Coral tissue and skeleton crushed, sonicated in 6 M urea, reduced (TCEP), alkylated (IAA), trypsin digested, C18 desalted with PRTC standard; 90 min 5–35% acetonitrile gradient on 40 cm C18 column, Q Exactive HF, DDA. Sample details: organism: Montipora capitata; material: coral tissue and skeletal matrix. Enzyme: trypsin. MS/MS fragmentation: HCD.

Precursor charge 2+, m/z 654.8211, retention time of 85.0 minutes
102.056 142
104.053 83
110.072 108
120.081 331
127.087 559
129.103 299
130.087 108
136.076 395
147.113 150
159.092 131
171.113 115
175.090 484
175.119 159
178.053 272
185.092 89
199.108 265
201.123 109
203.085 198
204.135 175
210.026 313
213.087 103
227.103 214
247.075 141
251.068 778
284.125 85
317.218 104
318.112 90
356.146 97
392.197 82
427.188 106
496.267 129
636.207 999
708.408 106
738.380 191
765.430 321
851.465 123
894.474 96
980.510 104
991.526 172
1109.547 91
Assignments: 102.056 [imm(E)], 104.053 [imm(M)], 120.081 [imm(F)], 129.103 [y1-H2O], 130.087 [y1-NH3], 147.113 [y1], 175.090 [a2], 203.085 [b2], 204.135 [y2], 284.125 [int(PEG)], 317.218 [y3], 318.112 [b3], 392.197 [int(PFF)], 496.267 [y9++], 708.408 [y6], 765.430 [y7], 894.474 [y8], 991.526 [y9]
First choice: AMDPEGPFFLGK, confident
PTMs: none
Chemical formula: C61H89N13O17S
Monoisotopic mass: 1307.6220 Da
Error: +4.3 ppm
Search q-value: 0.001
Measured neutral mass: 1307.628 Da
Termini: one end was not made by the enzyme
Residues whose order the peaks leave open: A1-M2, P7-F9